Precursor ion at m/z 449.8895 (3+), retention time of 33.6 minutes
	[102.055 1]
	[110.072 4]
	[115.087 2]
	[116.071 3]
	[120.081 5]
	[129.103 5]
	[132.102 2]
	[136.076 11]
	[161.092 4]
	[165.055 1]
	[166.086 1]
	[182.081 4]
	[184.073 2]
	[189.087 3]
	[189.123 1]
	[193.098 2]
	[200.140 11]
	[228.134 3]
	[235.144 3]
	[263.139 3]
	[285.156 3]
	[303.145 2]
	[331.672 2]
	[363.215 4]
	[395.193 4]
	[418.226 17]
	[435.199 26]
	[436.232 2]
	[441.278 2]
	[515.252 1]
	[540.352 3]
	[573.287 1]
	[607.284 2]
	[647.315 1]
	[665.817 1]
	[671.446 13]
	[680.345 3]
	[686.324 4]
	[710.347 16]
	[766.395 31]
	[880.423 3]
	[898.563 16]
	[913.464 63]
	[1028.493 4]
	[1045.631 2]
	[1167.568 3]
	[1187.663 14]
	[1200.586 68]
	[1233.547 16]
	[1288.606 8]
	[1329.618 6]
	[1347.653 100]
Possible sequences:
1. YRDARSYNRF: high, 99%
Modifications: none
Chemical formula: C59H86N20O17
Intensity explained: 44%
Cleavages seen: 5 of 9
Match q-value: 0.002
Source protein: Proteasome subunit beta type-4 (PSMB4, P28070)
Neutral mass: 1346.647 Da
Assigned peaks: 166.086 is y1; 436.232 is y3; 686.324 is y5; 913.464 is y7; 1028.493 is y8; 435.199 is b3; 331.672 is b5 2+; 1167.568 is y9-NH3; 303.145 is b2-NH3; 1347.653 is parent; 120.081 is immonium F; 136.076 is immonium Y

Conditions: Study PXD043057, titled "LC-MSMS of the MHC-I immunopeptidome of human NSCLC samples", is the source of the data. The sample is from Homo sapiens. Sample details: material: lung tumor tissue; clinical group: non-small cell lung carcinoma; extract: MHC class I immunoprecipitation (W6/32), eluted peptides. Take into account that no protease digestion was applied to these peptides. Mass spectrometer used: orbitrap.